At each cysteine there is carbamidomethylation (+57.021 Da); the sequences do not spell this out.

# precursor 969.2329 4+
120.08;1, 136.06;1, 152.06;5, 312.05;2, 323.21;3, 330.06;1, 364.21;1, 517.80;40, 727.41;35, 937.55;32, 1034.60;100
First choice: FTSSQTQS[+79.9663]PTPPKPPSPSFELGLSNFPPLPGAAGNLK (0.15); else FTSSQTQSPTPPKPPS[+79.9663]PSFELGLSNFPPLPGAAGNLK (0.15); else FTSSQTQSPT[+79.9663]PPKPPSPSFELGLSNFPPLPGAAGNLK (0.05)
Same sequence; the site is what is uncertain.
Labelled peaks (first sequence):
120.08;1 = immonium F, 136.06;1 = ?, 152.06;5 = ?, 312.05;2 = ?, 323.21;3 = int(PPK), 330.06;1 = ?, 364.21;1 = y8(2+), 517.80;40 = y11(2+), 727.41;35 = y8, 937.55;32 = y10, 1034.60;100 = y11

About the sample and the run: The biological material was derived from Mus musculus. The sample: extract: TiO2 phosphopeptide enrichment. Enzymatic digestion was performed using trypsin. Source instrument: Q Exactive Plus.